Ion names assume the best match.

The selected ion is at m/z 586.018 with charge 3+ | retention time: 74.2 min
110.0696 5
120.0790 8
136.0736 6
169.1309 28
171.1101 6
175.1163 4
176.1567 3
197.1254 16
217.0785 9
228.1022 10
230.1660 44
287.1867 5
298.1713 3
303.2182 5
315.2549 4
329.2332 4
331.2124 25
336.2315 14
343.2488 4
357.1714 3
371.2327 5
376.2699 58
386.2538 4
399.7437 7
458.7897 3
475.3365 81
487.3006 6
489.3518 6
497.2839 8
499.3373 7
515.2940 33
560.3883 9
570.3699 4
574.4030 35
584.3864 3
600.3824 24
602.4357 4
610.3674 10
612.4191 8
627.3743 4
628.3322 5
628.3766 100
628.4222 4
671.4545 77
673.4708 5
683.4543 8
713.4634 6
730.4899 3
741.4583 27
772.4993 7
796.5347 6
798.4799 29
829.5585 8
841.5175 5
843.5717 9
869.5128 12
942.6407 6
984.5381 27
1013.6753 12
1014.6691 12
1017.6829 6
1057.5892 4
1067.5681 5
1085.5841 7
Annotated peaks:
b(4): 628.38
y(2): 475.34
y(4): 671.45
y(1): 376.27
tag ion: 230.17
y(3): 574.40
b(3): 515.29
b(6): 798.48
internal PV-CO: 169.13
b(5): 741.46
b(8): 984.54
b(1): 331.21
a(4): 600.38
internal PV: 197.13
y(4)²⁺: 336.23
b(7): 869.51
b(4)-H2O: 610.37
internal DT: 217.08
b(3)-H2O: 497.28
b(9): 1085.58
y(5): 772.50
a(5): 713.46
a(3): 487.30
internal LG: 171.11
a(7): 841.52
b(9)-H2O: 1067.57
a(1): 303.22
a(9): 1057.59
internal LGAD: 357.17
internal PSL: 298.17
Peptide matches:
1. [+229.1629]-TPSLLGADTPVVK[+229.1629], very strong
Intensity explained: 78%; Cleavages seen: 11 of 12; Source protein: GRB2-associated and regulator of MAPK protein 2 (Garem2, Q6PAJ3); Precursor neutral mass: 1755.032 Da

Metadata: Organism(s): Mus musculus. Conditions of this sample: run type: fraction series; material: striatum; mixed conditions: vehicle + L-dopa and sitagliptin + L-dopa; fraction: fraction 09. Digest: trypsin. Fragmentation was carried out by HCD, with Orbitrap Exploris 240 as the instrument.